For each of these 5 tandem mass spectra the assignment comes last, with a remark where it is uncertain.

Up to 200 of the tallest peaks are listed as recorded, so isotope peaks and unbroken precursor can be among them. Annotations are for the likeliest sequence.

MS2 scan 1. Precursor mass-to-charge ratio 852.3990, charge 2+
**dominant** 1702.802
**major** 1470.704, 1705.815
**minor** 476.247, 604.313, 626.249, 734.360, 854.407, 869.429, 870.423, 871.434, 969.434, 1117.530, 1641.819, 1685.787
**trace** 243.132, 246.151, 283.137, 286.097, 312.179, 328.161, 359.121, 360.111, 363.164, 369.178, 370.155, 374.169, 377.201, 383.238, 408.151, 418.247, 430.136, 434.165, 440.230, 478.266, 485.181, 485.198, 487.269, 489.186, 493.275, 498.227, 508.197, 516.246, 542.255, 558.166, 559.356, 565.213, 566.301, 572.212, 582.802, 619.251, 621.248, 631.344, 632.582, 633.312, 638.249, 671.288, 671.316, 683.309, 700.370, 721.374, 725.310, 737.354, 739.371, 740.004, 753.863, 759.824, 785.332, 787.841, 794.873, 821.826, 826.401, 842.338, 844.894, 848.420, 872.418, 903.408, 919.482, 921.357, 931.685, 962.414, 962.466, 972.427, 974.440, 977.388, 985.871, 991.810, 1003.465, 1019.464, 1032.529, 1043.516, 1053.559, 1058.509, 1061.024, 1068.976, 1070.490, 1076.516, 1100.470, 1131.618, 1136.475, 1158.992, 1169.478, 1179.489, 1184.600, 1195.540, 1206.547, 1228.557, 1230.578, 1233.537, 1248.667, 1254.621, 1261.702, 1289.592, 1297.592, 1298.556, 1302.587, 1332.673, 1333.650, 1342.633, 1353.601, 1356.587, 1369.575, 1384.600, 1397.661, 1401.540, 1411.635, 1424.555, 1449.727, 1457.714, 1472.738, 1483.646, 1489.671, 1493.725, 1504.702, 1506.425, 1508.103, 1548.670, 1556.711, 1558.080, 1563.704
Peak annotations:
mz,ion
1702.802,p
1470.704,y13
734.360,y6
969.434,b9
572.212,b5
370.155,b3
633.312,y5
1032.529,y9
485.181,b4
785.332,b7
671.288,b6
566.301,y10 2+
1333.650,y12
1070.490,b10
1556.711,b14
Best match: TMHDSVNALTLEDEK at M+1
Est. probability: 0.65
Also possible: something else (0.35)

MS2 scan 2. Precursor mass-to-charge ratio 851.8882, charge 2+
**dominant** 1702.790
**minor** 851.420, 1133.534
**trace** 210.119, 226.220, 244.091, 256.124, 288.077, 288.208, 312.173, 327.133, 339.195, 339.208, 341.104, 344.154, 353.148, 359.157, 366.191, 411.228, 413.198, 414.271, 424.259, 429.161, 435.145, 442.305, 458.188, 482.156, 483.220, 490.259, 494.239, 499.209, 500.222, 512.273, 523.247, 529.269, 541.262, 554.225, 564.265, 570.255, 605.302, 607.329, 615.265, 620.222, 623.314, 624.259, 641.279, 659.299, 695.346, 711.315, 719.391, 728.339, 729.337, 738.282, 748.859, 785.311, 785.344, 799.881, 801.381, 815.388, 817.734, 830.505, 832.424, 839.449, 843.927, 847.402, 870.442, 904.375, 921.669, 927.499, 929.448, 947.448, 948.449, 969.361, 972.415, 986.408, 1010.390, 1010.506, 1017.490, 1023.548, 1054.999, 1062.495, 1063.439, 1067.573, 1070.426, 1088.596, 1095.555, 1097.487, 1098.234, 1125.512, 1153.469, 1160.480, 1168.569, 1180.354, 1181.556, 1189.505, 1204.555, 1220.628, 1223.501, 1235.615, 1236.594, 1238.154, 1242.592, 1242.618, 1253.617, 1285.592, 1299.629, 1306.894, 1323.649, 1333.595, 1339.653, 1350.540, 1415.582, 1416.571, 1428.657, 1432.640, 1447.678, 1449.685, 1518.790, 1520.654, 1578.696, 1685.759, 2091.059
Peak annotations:
mz,ion
1133.534,y9
948.449,y8 13C
947.448,y8
570.255,b6
815.388,y7-NH3
832.424,y7
490.259,y4
499.209,b5
1333.595,y11
1204.555,y10
929.448,y8-H2O
353.148,b4-NH3
288.208,y2
1415.582,b13
1447.678,y12
605.302,y5
Best match: APSNEAWDNLDSDIR
Est. probability: 0.85
Also possible: something else (0.15)

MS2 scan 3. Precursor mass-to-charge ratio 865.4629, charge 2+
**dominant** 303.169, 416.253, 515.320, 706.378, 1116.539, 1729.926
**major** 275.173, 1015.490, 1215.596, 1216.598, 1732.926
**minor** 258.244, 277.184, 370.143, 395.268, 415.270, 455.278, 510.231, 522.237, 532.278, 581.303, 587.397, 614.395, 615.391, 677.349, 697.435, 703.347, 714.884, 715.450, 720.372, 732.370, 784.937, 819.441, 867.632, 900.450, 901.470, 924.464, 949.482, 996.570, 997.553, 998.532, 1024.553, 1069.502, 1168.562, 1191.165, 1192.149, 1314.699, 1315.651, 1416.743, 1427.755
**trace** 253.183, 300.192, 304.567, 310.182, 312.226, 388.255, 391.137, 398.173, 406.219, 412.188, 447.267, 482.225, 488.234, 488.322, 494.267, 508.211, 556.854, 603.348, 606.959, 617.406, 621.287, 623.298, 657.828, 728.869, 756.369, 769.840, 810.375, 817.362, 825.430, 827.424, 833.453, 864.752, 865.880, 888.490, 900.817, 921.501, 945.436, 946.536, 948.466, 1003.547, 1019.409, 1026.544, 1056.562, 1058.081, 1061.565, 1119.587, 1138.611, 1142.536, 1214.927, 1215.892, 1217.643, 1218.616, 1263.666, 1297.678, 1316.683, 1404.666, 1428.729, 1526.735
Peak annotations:
mz,ion
706.378,y6
416.253,b3
515.320,b4
303.169,b2
1116.539,y10
1729.926,p
275.173,a2
1215.596,y11
1216.598,y11 13C
1015.490,y9
1427.755,y13
614.395,b5
1024.553,b9
715.450,b6
900.450,y8
697.435,b6-H2O
310.182,y2
657.828,y12 2+
300.192,int(VVT)
312.226,int(IVV)
825.430,y7-H2O
388.255,a3
Best match: [Delta:H(2)C(2)]-YLIVVTDGHPLEGYK
Est. probability: 0.90
Also possible: none close

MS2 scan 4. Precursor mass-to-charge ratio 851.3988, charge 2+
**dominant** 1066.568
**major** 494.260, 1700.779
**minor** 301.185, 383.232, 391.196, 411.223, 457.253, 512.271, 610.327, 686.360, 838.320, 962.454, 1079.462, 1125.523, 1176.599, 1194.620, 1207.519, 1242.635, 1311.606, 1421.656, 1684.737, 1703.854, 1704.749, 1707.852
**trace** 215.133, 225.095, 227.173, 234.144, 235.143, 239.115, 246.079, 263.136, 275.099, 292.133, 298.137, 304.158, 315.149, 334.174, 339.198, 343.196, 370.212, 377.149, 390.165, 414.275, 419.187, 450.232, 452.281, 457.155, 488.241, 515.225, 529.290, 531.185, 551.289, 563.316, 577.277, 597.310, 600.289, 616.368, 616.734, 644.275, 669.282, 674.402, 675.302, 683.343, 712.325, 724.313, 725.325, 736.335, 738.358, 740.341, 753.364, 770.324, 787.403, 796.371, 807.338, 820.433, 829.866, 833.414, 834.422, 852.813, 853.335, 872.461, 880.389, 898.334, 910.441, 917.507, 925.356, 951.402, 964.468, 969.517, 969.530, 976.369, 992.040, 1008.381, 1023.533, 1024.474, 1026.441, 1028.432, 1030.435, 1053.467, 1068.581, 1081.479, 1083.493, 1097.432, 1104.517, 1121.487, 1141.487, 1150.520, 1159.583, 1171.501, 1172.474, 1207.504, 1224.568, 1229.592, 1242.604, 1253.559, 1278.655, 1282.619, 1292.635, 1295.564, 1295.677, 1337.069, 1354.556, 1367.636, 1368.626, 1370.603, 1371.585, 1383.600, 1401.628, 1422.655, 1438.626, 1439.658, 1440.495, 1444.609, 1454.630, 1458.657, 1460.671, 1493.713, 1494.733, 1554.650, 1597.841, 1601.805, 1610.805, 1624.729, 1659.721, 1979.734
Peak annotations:
mz,ion
301.185,y3
391.196,b3
1125.523,y10
1421.656,y12-H2O
962.454,y9
1311.606,y11
834.422,y8 13C
740.341,b5
833.414,y8
577.277,b4
263.136,b2
235.143,a2
414.275,y4
616.368,y6
1401.628,b11
1383.600,b11-H2O
1439.658,y12
1422.655,y12-H2O 13C
Best match: YVQWYEC[Carbamidomethyl]GTTIPGK
Est. probability: 0.90
Also possible: none close

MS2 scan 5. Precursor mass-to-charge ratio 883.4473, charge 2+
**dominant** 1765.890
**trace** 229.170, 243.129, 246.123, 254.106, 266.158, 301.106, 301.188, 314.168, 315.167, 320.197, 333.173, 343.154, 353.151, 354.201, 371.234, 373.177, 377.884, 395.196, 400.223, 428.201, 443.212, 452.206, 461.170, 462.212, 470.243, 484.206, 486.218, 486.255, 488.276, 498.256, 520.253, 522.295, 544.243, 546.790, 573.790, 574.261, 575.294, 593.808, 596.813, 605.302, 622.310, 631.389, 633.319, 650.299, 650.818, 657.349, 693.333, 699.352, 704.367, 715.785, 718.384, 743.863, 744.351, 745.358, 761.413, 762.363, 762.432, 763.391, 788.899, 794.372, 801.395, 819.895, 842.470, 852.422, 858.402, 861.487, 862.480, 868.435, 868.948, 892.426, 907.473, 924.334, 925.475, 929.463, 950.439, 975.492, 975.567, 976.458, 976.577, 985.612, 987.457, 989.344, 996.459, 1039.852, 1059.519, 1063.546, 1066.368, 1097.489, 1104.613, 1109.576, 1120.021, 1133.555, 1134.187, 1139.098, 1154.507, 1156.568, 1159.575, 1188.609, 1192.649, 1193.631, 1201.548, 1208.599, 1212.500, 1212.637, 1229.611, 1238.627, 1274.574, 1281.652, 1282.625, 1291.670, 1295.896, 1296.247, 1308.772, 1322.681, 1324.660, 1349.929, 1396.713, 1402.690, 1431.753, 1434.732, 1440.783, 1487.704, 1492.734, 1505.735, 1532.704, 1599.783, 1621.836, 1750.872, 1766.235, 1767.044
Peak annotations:
mz,ion
633.319,b5
315.167,y3-H2O
333.173,y3
371.234,b3
892.426,b8
975.492,y9
1133.555,y11
462.212,y4
575.294,y5
354.201,b3-NH3
704.367,b6
486.255,b4
801.395,b15-H2O 2+
Best match: KLQ[Deamidated]DFASTVEALEEGK
Est. probability: 0.25
Also possible: something else (0.75)

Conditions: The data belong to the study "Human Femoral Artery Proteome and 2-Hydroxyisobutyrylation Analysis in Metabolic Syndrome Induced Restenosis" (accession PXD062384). Species of origin: Homo sapiens. The peptides result from digestion with trypsin. MS instrument: timsTOF Pro. Charge deconvolution was applied to those fragments whose charge was readable.